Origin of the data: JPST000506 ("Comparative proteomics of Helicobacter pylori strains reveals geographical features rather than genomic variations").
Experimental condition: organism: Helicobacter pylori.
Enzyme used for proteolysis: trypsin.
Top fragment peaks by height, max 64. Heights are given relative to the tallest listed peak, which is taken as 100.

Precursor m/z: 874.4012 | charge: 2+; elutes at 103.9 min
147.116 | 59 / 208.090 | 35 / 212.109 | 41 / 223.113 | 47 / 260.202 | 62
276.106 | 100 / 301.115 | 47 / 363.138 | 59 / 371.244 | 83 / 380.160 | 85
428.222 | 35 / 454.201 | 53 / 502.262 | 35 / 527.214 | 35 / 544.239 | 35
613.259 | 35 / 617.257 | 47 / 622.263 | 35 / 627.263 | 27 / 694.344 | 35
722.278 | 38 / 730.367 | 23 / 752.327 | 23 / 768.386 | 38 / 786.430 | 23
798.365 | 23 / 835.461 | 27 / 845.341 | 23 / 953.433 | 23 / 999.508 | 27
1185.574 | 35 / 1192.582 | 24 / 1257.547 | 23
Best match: M[+15.9949]QSSLGENVFSYELK - 0.99
Modifications: oxidation on M1; Chemical formula: C76H118N18O27S; Monoisotopic mass: 1746.8135 Da; Precursor error: -14.6 ppm; Explained intensity: 44%; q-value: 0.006; Residues the ladder does not order: M1-Q2, S4-L5, G6-E7, N8-V9, F10-E13
Matched peaks:
147.116 | 59 [y1] / 208.090 | 35 [?] / 212.109 | 41 [b2-64] / 223.113 | 47 [?] / 260.202 | 62 [y2]
276.106 | 100 [b2] / 301.115 | 47 [internal-GEN] / 363.138 | 59 [b3] / 371.244 | 83 [y3-18] / 380.160 | 85 [?]
428.222 | 35 [?] / 454.201 | 53 [?] / 502.262 | 35 [?] / 527.214 | 35 [?] / 544.239 | 35 [?]
613.259 | 35 [?] / 617.257 | 47 [?] / 622.263 | 35 [?] / 627.263 | 27 [?] / 694.344 | 35 [?]
722.278 | 38 [?] / 730.367 | 23 [?] / 752.327 | 23 [?] / 768.386 | 38 [y6-18] / 786.430 | 23 [y6]
798.365 | 23 [?] / 835.461 | 27 [?] / 845.341 | 23 [b8-18] / 953.433 | 23 [?] / 999.508 | 27 [y8]
1185.574 | 35 [y10] / 1192.582 | 24 [?] / 1257.547 | 23 [?]